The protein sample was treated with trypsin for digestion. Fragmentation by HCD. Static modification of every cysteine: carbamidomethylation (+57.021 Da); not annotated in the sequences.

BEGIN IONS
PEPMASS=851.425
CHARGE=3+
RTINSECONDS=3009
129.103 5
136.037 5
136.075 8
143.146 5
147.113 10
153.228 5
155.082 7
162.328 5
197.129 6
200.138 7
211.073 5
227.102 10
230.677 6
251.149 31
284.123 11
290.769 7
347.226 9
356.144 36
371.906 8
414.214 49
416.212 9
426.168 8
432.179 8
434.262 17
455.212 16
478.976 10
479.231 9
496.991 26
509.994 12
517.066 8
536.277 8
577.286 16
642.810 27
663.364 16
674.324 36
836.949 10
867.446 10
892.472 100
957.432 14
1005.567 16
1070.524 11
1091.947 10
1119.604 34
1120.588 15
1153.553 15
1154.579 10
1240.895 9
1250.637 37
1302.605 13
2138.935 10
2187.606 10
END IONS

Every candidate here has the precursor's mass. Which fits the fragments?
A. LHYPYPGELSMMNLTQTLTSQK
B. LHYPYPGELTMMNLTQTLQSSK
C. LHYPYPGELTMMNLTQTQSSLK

Option C: LHYPYPGELTMMNLTQTQSSLK. Looking at matched b and y ions, we get 7 for A, 13 for B and 15 for C.

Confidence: 99%
Annotated peaks: {"147.113": "y1", "347.226": "y3", "434.262": "y4", "663.364": "y6", "892.472": "y8", "1005.567": "y9", "1119.604": "y10", "1250.637": "y11", "251.149": "b2", "414.214": "b3", "674.324": "b5", "957.432": "b8", "479.231": "b8++", "1070.524": "b9", "1302.605": "b11", "129.103": "y1-H2O", "1153.553": "b10-H2O", "577.286": "b10-H2O++", "642.810": "b11-H2O++", "155.082": "internal-PG", "284.123": "internal-PGE", "416.212": "internal-QSSL", "136.075": "imm(Y)"}